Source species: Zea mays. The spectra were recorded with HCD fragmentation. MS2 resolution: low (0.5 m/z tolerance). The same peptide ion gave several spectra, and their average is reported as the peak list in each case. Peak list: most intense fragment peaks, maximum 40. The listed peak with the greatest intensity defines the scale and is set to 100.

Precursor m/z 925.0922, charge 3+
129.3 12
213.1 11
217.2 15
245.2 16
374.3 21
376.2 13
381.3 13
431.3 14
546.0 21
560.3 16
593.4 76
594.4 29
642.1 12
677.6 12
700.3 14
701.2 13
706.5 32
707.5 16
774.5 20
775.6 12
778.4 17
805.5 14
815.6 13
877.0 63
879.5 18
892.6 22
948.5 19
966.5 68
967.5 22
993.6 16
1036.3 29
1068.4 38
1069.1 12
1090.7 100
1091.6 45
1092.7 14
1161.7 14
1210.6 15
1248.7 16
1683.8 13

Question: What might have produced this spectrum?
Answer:
  RSGSM(+15.99)DGATSPFEGESAPTSVLPDYAK [99%]

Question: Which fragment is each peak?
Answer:
m/z 1090.7: y10
m/z 593.4: y5
m/z 966.5: b10
m/z 1091.6: y10 isotope
m/z 706.5: y6
m/z 594.4: y5 isotope
m/z 892.6: y8
m/z 967.5: b10 isotope
m/z 546.0: y10++
m/z 948.5: b10-H2O or y18++
m/z 879.5: b9
m/z 778.4: b8
m/z 993.6: y9
m/z 707.5: y6 isotope
m/z 1248.7: y12
m/z 1210.6: b12
m/z 431.3: b9-H2O++
m/z 805.5: y7
m/z 1161.7: y11
m/z 381.3: y3
m/z 1683.8: b17
m/z 129.3: a1 or y1-H2O

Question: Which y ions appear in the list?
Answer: y3, y5, y6, y7, y8, y9, y10, y11 and y12.

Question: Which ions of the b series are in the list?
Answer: b8, b9, b10, b12 and b17.

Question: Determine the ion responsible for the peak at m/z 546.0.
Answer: m/z 546.0 is assigned as y10++, that is, the last 10 residues (PTSVLPDYAK), charge 2+.

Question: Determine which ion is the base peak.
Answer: What appears at m/z 1090.7 is y10, namely the last 10 residues (PTSVLPDYAK), charge 1+.